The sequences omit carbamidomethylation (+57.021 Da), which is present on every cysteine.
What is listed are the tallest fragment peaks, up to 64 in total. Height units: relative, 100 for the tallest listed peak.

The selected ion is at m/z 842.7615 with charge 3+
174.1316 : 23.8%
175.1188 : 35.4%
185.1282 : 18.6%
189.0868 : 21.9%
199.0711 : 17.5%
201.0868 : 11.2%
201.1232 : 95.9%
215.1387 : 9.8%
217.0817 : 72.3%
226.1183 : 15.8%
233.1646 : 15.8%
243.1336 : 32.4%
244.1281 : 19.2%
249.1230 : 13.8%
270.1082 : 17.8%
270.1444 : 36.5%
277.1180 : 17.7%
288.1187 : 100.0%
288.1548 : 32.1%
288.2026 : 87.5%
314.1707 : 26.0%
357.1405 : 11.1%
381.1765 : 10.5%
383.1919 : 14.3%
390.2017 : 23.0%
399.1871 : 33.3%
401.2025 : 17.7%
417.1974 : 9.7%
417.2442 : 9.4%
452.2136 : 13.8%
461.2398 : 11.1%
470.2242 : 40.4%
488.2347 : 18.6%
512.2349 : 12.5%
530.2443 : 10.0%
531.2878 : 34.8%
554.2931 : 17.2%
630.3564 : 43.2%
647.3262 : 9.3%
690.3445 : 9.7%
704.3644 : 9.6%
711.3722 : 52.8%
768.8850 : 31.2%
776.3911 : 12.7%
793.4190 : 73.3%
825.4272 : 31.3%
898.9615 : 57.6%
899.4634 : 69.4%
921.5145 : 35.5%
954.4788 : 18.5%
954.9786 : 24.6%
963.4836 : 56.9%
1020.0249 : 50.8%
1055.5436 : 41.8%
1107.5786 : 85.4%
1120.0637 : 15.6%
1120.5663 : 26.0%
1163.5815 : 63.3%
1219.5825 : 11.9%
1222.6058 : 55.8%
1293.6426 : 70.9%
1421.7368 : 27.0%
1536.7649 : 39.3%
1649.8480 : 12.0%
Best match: SLSEALEFIDKADGEKYVNEIR
P(correct): 0.99
Formula: C111H176N28O39; Bond coverage: 19 of 21; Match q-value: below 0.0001; Species: Aliivibrio salmonicida; Precursor neutral mass: 2525.263 Da
Peaks accounted for: {"175.1188": "y1", "288.2026": "y2", "417.2442": "y3", "531.2878": "y4", "630.3564": "y5", "793.4190": "y6", "921.5145": "y7", "1107.5786": "y9", "554.2931": "y9^2+", "1222.6058": "y10", "1293.6426": "y11", "647.3262": "y11^2+", "1421.7368": "y12", "711.3722": "y12^2+", "1536.7649": "y13", "768.8850": "y13^2+", "1649.8480": "y14", "825.4272": "y14^2+", "898.9615": "y15^2+", "963.4836": "y16^2+", "1020.0249": "y17^2+", "1055.5436": "y18^2+", "1163.5815": "y20^2+", "201.1232": "b2", "288.1548": "b3", "417.1974": "b4", "488.2347": "b5", "776.3911": "y6-17", "954.4788": "y16-18^2+", "954.9786": "y16-17^2+", "270.1444": "b3-18", "399.1871": "b4-18", "470.2242": "b5-18", "185.1282": "internal AL", "189.0868": "internal SE-28", "199.0711": "internal SE-18", "201.0868": "internal EA", "215.1387": "internal LE-28", "217.0817": "internal SE", "243.1336": "internal LE", "244.1281": "internal DK", "249.1230": "internal EF-28", "270.1082": "internal SEA-18", "277.1180": "internal EF", "288.1187": "internal SEA", "314.1707": "internal EAL", "390.2017": "internal LEF", "401.2025": "internal LSEA", "461.2398": "internal ALEF", "899.4634": "y15^2+ iso1"}

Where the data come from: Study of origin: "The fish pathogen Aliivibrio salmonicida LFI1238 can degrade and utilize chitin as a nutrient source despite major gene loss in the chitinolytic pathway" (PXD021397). The biological material was derived from Aliivibrio salmonicida LFI1238. The digesting enzyme was trypsin. MS2 spectra: HCD, acquired on Q Exactive.